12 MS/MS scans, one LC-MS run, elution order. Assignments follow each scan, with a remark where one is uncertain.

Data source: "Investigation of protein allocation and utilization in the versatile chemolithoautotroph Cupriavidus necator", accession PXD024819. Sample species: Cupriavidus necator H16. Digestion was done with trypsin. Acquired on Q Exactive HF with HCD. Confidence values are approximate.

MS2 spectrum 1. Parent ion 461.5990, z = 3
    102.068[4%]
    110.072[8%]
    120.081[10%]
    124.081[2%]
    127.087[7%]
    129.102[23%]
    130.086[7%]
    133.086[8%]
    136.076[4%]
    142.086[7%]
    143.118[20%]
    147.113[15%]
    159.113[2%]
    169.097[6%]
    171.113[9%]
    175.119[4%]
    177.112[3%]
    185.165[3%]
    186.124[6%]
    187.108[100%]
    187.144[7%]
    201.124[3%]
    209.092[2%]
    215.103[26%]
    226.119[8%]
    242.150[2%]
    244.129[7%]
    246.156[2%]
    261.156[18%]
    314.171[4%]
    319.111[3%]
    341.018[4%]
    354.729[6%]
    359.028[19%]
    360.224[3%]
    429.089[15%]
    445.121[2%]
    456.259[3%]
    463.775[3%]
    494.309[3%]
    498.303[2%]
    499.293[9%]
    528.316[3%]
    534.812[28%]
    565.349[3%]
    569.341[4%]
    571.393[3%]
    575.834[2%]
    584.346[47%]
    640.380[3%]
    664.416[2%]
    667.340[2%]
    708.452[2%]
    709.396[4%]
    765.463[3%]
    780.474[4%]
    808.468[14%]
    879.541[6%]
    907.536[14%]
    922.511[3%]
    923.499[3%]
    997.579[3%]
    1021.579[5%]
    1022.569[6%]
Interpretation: DVVAAIREPAVNK via the M+1 peak
Estimated confidence: 0.99
Calculated mass: 1380.7725 Da | Share of listed intensity explained: 61% | Precursor neutral mass: 1381.775 Da (M+1 peak)
Ion assignments: y1-H2O 129.10, y1-NH3 130.09, internal VA-CO 143.12, y1 147.11, internal PA 169.10, internal VA 171.11, a2 187.11, b2 215.10, internal VAA 242.15, y2-NH3 244.13, y2 261.16, b3 314.17, y3 360.22, y8++ 463.78, y9++ 499.29, y5 528.32, y10++ 534.81, y11-NH3++ 575.83, y11++ 584.35, y9 997.58, b10 1022.57

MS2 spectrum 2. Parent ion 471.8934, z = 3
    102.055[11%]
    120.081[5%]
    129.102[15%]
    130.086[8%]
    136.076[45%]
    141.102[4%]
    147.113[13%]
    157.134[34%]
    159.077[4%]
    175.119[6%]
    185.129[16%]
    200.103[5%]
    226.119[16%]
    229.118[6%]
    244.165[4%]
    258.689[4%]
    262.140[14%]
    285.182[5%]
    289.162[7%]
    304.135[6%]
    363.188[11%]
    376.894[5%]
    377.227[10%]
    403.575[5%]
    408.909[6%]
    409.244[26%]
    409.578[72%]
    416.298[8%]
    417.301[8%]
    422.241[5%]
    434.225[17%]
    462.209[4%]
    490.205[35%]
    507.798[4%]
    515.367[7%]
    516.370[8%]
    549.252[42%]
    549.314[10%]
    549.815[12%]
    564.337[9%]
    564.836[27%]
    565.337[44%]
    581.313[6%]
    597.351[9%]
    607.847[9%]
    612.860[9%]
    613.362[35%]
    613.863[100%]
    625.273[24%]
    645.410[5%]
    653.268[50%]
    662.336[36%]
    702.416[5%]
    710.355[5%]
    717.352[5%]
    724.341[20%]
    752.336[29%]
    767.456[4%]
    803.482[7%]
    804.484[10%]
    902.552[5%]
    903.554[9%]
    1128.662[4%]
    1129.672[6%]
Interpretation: RDW[+31.9898]YVIDATDK
Estimated confidence: 0.85
Also possible: something else 0.15
Calculated mass: 1412.6572 Da | Share of listed intensity explained: 36% | Precursor neutral mass: 1412.658 Da
Ion assignments: y1-H2O 129.10, y1-NH3 130.09, Y immonium 136.08, y1 147.11, y2 262.14, y3 363.19, y4 434.23, a3 462.21, b3 490.21, y5 549.25, b10-H2O++ 625.27, b4 653.27, y6 662.34, a5 724.34, b5 752.34

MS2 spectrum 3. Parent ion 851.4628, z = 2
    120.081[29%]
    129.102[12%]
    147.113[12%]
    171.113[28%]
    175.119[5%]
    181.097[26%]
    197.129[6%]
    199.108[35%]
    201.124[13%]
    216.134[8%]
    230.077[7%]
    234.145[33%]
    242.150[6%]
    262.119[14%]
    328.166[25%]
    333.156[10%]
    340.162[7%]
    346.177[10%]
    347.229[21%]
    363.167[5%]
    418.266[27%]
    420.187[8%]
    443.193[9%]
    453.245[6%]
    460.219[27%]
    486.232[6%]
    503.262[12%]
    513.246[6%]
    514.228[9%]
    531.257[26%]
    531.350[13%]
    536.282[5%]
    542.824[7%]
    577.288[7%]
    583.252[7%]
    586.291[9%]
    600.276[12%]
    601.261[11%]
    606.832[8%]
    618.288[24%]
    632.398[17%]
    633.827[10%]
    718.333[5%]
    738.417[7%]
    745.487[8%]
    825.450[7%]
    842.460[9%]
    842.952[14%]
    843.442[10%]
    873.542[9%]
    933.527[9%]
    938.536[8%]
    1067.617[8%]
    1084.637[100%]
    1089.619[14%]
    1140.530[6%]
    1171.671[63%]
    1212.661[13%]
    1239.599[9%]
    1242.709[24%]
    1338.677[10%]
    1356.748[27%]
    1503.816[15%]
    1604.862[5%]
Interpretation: PTFNASPNQLTLALSK
Estimated confidence: 0.99
Calculated mass: 1700.9097 Da | Share of listed intensity explained: 83% | Precursor neutral mass: 1700.911 Da
Ion assignments: F immonium 120.08, y1-H2O 129.10, y1 147.11, a2 171.11, b2-H2O 181.10, b2 199.11, internal LS 201.12, y2-H2O 216.13, y2 234.15, internal QL 242.15, internal FN 262.12, b3-H2O 328.17, internal FNA 333.16, internal PNQ 340.16, b3 346.18, y3 347.23, internal TFN 363.17, y4 418.27, internal FNAS 420.19, b4-NH3 443.19, internal PNQL 453.25, b4 460.22, a5 503.26, b5-H2O 513.25, b5-NH3 514.23, b5 531.26, y5 531.35, y10++ 542.82, b6-H2O 600.28, b6-NH3 601.26, b6 618.29, y6 632.40, y7 745.49, p-H2O++ 842.46, p-NH3++ 842.95, y8 873.54, y10-NH3 1067.62, y10 1084.64, y11 1171.67, y12 1242.71, b13-NH3 1338.68, y13 1356.75, y14 1503.82, y15 1604.86

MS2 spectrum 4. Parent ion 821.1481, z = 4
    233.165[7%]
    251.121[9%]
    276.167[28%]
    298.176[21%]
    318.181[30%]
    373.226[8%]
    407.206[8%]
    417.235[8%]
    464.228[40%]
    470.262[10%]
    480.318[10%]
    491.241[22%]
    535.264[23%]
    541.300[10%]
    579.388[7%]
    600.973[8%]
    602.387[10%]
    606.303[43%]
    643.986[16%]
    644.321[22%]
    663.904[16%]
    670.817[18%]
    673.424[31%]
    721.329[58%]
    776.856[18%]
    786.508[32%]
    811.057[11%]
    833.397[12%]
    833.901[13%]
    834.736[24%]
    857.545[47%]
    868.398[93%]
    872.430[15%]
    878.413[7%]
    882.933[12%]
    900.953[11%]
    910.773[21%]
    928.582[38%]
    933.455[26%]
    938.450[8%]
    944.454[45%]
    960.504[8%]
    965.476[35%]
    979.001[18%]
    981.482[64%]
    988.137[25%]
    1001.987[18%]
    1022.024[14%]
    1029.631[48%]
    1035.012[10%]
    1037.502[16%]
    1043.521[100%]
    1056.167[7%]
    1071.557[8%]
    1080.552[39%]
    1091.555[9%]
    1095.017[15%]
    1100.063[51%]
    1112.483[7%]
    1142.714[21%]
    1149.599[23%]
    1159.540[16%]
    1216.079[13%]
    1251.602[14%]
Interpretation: LGFMTDIALEDAHTVLPDMLDGRYEAETR via the M+2 peak
Estimated confidence: 0.99
Calculated mass: 3278.5588 Da | Share of listed intensity explained: 33% | Precursor neutral mass: 3280.563 Da (M+2 peak)
Ion assignments: y2 276.17, b3 318.18, y8++ 491.24, y11++ 670.82, y13++ 776.86, y21+++ 811.06, y14++ 833.40, y14++ isotope 833.90, y22+++ 834.74, y23+++ 872.43, y15++ 882.93, y24+++ 910.77, y16++ 933.46, y25+++ 944.45, y8 981.48, y26+++ 988.14, y17++ 1001.99, y18++ 1037.50, y28+++ 1056.17, y19++ 1095.02, y20++ 1159.54, y21++ 1216.08, y22++ 1251.60

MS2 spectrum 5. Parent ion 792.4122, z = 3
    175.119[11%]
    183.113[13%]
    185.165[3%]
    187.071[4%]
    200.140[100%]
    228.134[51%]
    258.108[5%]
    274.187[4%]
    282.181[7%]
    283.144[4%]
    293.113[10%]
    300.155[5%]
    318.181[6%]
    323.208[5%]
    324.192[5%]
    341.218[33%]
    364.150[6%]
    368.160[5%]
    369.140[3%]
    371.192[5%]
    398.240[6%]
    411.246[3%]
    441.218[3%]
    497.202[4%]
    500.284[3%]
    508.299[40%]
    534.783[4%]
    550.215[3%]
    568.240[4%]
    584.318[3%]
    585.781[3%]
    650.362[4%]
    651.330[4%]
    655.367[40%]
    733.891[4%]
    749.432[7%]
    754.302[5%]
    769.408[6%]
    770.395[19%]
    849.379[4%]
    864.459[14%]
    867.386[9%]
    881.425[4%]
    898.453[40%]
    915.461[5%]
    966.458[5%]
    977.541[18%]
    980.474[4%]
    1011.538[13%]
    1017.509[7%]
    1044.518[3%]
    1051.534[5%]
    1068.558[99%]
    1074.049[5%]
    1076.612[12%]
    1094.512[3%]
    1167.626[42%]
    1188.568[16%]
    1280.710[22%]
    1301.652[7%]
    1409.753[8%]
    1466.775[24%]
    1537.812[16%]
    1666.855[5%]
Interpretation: NLLGFYEAGELVGIQDFPHVR via the M+1 peak
Estimated confidence: 0.99
Calculated mass: 2373.2117 Da | Share of listed intensity explained: 82% | Precursor neutral mass: 2374.215 Da (M+1 peak)
Ion assignments: y1 175.12, internal GE 187.07, a2 200.14, b2 228.13, internal EAG 258.11, y2 274.19, internal YE 293.11, internal GEL 300.16, internal LGF 318.18, b3-H2O 323.21, b3-NH3 324.19, b3 341.22, internal YEA 364.15, internal GFY 368.16, internal AGEL 371.19, b4 398.24, y3 411.25, y7-NH3++ 441.22, internal GFYE 497.20, y4 508.30, y9++ 534.78, y10++ 584.32, y5 655.37, y13++ 733.89, y14++ 769.41, y6 770.40, y7-NH3 881.43, y7 898.45, y16++ 915.46, y17-NH3++ 980.47, y8 1011.54, y18++ 1017.51, y9-NH3 1051.53, y9 1068.56, y19++ 1074.05, b10 1094.51, y10 1167.63, y11 1280.71, y12 1409.75, y13 1466.78, y14 1537.81, y15 1666.86

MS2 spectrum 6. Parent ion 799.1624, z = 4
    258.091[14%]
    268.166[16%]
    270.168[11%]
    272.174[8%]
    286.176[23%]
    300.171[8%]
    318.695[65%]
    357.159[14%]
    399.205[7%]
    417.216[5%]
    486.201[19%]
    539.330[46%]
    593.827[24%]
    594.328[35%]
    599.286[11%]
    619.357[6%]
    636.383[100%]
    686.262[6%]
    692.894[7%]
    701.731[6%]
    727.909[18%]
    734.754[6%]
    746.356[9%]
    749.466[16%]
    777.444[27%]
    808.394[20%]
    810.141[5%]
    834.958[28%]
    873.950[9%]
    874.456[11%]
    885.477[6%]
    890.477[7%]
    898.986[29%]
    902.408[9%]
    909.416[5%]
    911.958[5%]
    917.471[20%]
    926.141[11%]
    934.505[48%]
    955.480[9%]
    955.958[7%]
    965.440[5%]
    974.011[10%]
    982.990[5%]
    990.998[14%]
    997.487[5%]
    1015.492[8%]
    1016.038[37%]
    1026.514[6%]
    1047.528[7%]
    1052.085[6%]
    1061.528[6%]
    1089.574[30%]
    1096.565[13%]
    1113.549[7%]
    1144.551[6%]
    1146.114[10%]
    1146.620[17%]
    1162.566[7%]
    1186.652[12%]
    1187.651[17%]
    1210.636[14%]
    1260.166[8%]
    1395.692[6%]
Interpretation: VVSMPC[+57.0215]VELFYAQDVAYRDTVLPPGLPR via the M+1 peak
Estimated confidence: 0.99
Calculated mass: 3191.6148 Da | Share of listed intensity explained: 70% | Precursor neutral mass: 3192.620 Da (M+1 peak)
Ion assignments: internal PC[+57.0215] 258.09, b3-H2O 268.17, y5++ 270.17, y2 272.17, b3 286.18, y6++ 318.70, internal PC[+57.0215]V 357.16, b4-H2O 399.21, b4 417.22, internal PC[+57.0215]VE 486.20, y5 539.33, internal PC[+57.0215]VEL 599.29, y6-NH3 619.36, y6 636.38, y13++ 727.91, internal PC[+57.0215]VELF 746.36, y7 749.47, y14++ 777.44, y15++ 834.96, y16-NH3++ 890.48, y16++ 898.99, b8 902.41, y24+++ 926.14, y17++ 934.51, b9-H2O 997.49, b9 1015.49, y18++ 1016.04, y19++ 1089.57, b10-H2O 1144.55, y20++ 1146.11, y20++ isotope 1146.62, b10 1162.57, y21++ 1210.64, y22++ 1260.17, b25-H2O++ 1395.69

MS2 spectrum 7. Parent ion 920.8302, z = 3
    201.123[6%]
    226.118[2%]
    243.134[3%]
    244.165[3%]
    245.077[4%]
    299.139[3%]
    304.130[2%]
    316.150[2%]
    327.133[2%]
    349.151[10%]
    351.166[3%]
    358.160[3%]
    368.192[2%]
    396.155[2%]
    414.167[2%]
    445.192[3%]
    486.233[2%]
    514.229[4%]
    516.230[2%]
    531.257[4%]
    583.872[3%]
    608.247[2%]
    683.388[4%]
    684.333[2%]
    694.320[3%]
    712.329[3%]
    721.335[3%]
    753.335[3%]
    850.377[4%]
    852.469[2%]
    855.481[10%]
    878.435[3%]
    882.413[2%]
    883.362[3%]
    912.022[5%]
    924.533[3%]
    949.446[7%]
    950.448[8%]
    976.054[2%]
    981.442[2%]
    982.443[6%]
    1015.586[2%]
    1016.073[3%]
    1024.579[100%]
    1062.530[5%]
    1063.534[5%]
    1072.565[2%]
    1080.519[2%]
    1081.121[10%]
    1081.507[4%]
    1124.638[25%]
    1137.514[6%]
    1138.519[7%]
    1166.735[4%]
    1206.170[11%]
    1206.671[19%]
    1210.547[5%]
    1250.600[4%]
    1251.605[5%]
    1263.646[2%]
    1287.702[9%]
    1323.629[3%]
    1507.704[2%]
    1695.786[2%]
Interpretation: GQYYSLPQLGEELDVAVGRLPVSIR via the M+1 peak
Estimated confidence: 0.90
Calculated mass: 2758.4654 Da | Share of listed intensity explained: 64% | Precursor neutral mass: 2759.469 Da (M+1 peak)
Ion assignments: internal SL 201.12, internal PQ 226.12, internal EL 243.13, internal YY-CO 299.14, internal YY 327.13, b3 349.15, internal ELD 358.16, internal YYS-H2O 396.16, internal YYS 414.17, y11++ 583.87, a6 684.33, b6-H2O 694.32, b6 712.33, y16++ 855.48, y17++ 912.02, y18++ 976.05, y19-NH3++ 1016.07, y19++ 1024.58, y20++ 1081.12, y21++ 1124.64, y11 1166.74, y22++ 1206.17, y22++ isotope 1206.67, y23++ 1287.70

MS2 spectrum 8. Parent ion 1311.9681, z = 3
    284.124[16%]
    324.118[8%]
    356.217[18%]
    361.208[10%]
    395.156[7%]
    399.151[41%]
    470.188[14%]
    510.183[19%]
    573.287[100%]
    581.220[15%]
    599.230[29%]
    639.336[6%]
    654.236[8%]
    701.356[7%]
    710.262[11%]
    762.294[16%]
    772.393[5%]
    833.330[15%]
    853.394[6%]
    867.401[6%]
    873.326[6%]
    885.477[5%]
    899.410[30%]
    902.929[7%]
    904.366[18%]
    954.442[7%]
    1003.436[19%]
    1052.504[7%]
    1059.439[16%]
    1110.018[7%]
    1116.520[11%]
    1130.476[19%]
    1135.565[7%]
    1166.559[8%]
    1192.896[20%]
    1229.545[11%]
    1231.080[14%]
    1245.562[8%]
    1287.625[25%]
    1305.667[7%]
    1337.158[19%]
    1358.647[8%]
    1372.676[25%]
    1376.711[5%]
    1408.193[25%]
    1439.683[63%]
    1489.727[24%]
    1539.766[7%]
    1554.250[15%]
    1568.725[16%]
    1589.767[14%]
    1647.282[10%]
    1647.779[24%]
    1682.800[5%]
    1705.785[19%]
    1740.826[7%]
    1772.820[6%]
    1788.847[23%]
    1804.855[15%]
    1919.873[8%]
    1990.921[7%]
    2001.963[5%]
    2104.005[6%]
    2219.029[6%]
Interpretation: LLEPDADAEYAAVIEIDLADVHEPIVAC[+57.0215]PNDPDDVK via the M+2 peak
Estimated confidence: 0.99
Calculated mass: 3930.8721 Da | Share of listed intensity explained: 77% | Precursor neutral mass: 3932.882 Da (M+2 peak)
Ion assignments: internal PDA 284.12, b3 356.22, y3 361.21, internal PDAD 399.15, internal PDADA 470.19, y5 573.29, internal PDADAE 599.23, b6 639.34, internal PNDPDD 654.24, y15++ 853.39, y8 899.41, y16++ 902.93, b9 954.44, y19++ 1052.50, y9 1059.44, y20++ 1110.02, y10 1130.48, y21++ 1166.56, y33+++ 1192.90, y11 1229.55, y22++ 1231.08, y23++ 1287.63, y24++ 1337.16, b13 1358.65, y25++ 1372.68, y26++ 1408.19, y13 1439.68, y27++ 1489.73, y28++ 1554.25, y14 1568.73, y29++ 1589.77, y30++ 1647.28, y30++ isotope 1647.78, y31++ 1682.80, y15 1705.79, y33++ 1788.85, y16 1804.86, y17 1919.87, y18 1990.92, y19 2104.01, y20 2219.03

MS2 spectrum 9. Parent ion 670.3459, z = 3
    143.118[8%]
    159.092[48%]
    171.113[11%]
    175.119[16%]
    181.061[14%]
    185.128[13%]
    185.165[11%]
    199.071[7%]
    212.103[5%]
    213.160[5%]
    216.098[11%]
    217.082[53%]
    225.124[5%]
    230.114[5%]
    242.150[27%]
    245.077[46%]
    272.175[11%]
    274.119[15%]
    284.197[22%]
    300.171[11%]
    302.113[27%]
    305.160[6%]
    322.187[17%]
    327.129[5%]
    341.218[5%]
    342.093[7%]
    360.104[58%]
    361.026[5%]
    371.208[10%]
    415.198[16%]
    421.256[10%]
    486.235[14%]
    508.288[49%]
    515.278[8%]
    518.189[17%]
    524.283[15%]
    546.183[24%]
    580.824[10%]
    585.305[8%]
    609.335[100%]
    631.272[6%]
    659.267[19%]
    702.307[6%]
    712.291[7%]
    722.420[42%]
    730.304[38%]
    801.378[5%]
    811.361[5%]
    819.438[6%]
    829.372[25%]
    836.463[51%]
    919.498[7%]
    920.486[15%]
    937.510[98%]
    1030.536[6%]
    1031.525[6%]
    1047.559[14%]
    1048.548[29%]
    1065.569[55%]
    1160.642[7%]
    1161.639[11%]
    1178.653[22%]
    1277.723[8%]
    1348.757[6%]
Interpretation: DEDWLAVIQTNLTSVFR via the M+2 peak
Estimated confidence: 0.99
Calculated mass: 2006.0109 Da | Share of listed intensity explained: 95% | Precursor neutral mass: 2008.016 Da (M+2 peak)
Ion assignments: internal AV-CO 143.12, W immonium 159.09, internal AV 171.11, y1 175.12, internal LA 185.13, internal VI-CO 185.17, internal QT-H2O 212.10, internal VI 213.16, internal TN 216.10, a2 217.08, internal QT 230.11, internal IQ 242.15, b2 245.08, internal WL-CO 272.18, internal DW-CO 274.12, internal LAV 284.20, internal WL 300.17, internal DW 302.11, y2-NH3 305.16, y2 322.19, internal VIQ 341.22, b3-H2O 342.09, b3 360.10, internal WLA 371.21, internal DWL 415.20, y3 421.26, internal DWLA 486.24, y4 508.29, a4 518.19, y9-H2O++ 524.28, b4 546.18, y10-H2O++ 580.82, y5 609.34, a5 631.27, b5 659.27, a6 702.31, b6-H2O 712.29, y6 722.42, b6 730.30, a7 801.38, b7-H2O 811.36, y7-NH3 819.44, b7 829.37, y7 836.46, y8-H2O 919.50, y8-NH3 920.49, y8 937.51, y9-H2O 1047.56, y9-NH3 1048.55, y9 1065.57, y10-H2O 1160.64, y10-H2O isotope 1161.64, y10 1178.65, y11 1277.72, y12 1348.76

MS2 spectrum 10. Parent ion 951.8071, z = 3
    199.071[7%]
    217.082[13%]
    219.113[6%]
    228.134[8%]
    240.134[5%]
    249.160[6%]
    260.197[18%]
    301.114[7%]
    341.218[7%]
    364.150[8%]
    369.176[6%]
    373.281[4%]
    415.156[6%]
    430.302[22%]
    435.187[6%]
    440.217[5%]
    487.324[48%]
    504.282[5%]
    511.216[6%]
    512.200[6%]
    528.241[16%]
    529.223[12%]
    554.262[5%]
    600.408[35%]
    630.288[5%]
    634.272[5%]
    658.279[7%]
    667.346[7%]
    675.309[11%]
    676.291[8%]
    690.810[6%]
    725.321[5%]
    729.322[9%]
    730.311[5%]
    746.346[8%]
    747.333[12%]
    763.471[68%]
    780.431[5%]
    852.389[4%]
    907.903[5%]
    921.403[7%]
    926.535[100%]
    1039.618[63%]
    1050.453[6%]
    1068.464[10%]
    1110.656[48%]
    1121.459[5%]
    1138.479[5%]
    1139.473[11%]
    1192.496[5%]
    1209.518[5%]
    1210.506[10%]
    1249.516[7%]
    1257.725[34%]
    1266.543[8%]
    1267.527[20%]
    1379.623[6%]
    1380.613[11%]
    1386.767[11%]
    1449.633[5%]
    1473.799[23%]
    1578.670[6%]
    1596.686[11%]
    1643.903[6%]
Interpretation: DGQN[+0.9840]LFAGN[+0.9840]GYAGLSEFALYYIGGIIK
Estimated confidence: 0.50
Also possible: something else 0.50
Precursor neutral mass: 2852.399 Da
Ion assignments: internal SE-H2O 199.07, internal SE 217.08, internal FA 219.11, internal IGG 228.13, y2 260.20, b3 301.11, internal IGGI 341.22, internal SEF 364.15, y3 373.28, y4 430.30, internal SEFA 435.19, internal LYY 440.22, y5 487.32, b5-H2O 511.22, b5-NH3 512.20, b5 529.22, y6 600.41, b6-H2O 658.28, b6 676.29, b7-H2O 729.32, b7-NH3 730.31, b7 747.33, y7 763.47, y8 926.54, y9 1039.62, y10 1110.66, b11-H2O 1121.46, b11 1139.47, b12-H2O 1192.50, b12 1210.51, b13-H2O 1249.52, y11 1257.73, b13 1267.53, b14 1380.61, y12 1386.77, b15-H2O 1449.63, y13 1473.80, b16-H2O 1578.67, b16 1596.69, y15 1643.90

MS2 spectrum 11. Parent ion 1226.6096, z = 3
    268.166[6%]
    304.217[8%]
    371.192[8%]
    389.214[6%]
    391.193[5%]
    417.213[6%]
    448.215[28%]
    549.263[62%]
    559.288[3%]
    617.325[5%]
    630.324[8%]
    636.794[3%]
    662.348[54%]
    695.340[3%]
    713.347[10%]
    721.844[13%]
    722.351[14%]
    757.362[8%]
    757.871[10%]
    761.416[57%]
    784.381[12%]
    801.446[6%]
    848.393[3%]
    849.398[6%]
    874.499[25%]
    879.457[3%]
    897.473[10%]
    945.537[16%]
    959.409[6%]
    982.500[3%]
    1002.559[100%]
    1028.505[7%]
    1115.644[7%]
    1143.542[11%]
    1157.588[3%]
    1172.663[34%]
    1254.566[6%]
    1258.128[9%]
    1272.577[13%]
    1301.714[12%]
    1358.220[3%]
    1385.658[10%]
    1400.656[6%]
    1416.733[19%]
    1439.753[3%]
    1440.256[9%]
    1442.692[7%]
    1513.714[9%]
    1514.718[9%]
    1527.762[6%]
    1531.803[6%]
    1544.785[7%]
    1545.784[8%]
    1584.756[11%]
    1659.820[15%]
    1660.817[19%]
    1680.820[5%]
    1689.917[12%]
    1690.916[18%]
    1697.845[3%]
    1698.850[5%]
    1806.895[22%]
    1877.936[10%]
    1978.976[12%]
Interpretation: ALN[+0.9840]ALNDALMDELGAALTAFDQDEGIGAIVITGSER via the M+2 peak
Estimated confidence: 0.85
Also possible: something else 0.15
Calculated mass: 3674.7985 Da | Share of listed intensity explained: 79% | Precursor neutral mass: 3676.807 Da (M+2 peak)
Ion assignments: b4 371.19, y3 391.19, y4 448.22, y5 549.26, y6 662.35, b7-H2O 695.34, b7 713.35, y7 761.42, b8 784.38, y8 874.50, b9-H2O 879.46, b9 897.47, y9 945.54, y10 1002.56, b10 1028.51, y11 1115.64, b11 1143.54, y12 1172.66, b12-H2O 1254.57, y25-H2O++ 1258.13, b12 1272.58, y13 1301.71, b13 1385.66, y14 1416.73, b14 1442.69, b15 1513.71, b15 isotope 1514.72, y15-NH3 1527.76, y15 1544.79, y15 isotope 1545.78, b16 1584.76, y16 1659.82, y16 isotope 1660.82, b17-NH3 1680.82, b17 1697.85, b17 isotope 1698.85, y17 1806.90, y18 1877.94, y19 1978.98

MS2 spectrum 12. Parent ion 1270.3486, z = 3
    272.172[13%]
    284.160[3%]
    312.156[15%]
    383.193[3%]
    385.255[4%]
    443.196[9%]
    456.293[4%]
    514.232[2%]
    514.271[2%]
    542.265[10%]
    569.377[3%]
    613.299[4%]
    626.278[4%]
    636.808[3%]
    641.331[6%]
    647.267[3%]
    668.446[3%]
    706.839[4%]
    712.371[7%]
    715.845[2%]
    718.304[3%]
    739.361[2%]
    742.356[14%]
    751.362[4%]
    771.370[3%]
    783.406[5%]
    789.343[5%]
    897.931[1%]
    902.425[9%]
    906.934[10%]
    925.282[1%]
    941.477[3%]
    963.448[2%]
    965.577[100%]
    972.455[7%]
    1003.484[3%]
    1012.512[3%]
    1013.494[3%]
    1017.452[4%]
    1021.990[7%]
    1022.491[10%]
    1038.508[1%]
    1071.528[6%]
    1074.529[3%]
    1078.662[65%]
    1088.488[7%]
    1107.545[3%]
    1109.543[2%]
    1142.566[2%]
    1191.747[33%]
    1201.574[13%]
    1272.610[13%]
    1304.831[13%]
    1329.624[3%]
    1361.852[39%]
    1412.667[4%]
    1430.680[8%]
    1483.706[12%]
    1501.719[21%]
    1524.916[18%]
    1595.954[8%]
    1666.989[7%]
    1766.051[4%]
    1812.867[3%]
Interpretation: YPEDAAAAIDALAGTAPDVMVVAAYGLILPAEVLALPR via the M+1 peak
Estimated confidence: 0.65
Also possible: PYEDAAAAIDALAGTAPDVMVVAAYGLILPAEVLALPR via the M+1 peak 0.35
Precursor neutral mass: 3808.024 Da (M+1 peak)
Ion assignments for the first candidate: y2 272.17, internal PDV 312.16, internal APDV 383.19, y3 385.26, internal PDVM 443.20, y4 456.29, internal PDVMV 542.27, y5 569.38, internal PDVMVV 641.33, b6 647.27, y6 668.45, b7 718.30, b8 789.34, b9 902.43, y9 965.58, b10 1017.45, y10 1078.66, b11 1088.49, y11 1191.75, b12 1201.57, b13 1272.61, y12 1304.83, b14 1329.62, y13 1361.85, b15-H2O 1412.67, b15 1430.68, b16-H2O 1483.71, b16 1501.72, y14 1524.92, y15 1595.95, y16 1666.99, y17 1766.05, b19 1812.87